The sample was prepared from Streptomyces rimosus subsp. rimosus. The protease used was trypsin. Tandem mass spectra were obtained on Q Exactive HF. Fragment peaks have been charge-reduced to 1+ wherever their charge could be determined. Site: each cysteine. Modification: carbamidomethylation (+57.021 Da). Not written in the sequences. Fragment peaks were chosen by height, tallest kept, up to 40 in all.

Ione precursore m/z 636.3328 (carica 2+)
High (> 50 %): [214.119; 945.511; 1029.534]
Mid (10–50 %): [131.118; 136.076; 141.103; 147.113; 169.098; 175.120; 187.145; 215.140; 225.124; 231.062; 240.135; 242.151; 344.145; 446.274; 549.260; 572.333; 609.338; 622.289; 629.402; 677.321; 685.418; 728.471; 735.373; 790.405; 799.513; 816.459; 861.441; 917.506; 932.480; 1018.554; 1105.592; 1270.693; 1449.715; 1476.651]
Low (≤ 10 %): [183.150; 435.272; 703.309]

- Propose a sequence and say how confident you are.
  1) ELPAALQWMGR (99%)

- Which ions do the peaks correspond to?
  175.12 = y1, 215.14 = a2, 225.12 = b2-H2O, 240.14 = internal-PAA, 549.26 = y4, 677.32 = y5, 790.41 = y6, 861.44 = y7, 932.48 = y8, 1029.53 = y9

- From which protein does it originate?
  Esterase (SRIMR7_14750, A0ABY3Z4L6), residues 371 to 381.

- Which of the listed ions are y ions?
  y1, y4, y5, y6, y7, y8 and y9.

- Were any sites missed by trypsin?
  No site was missed.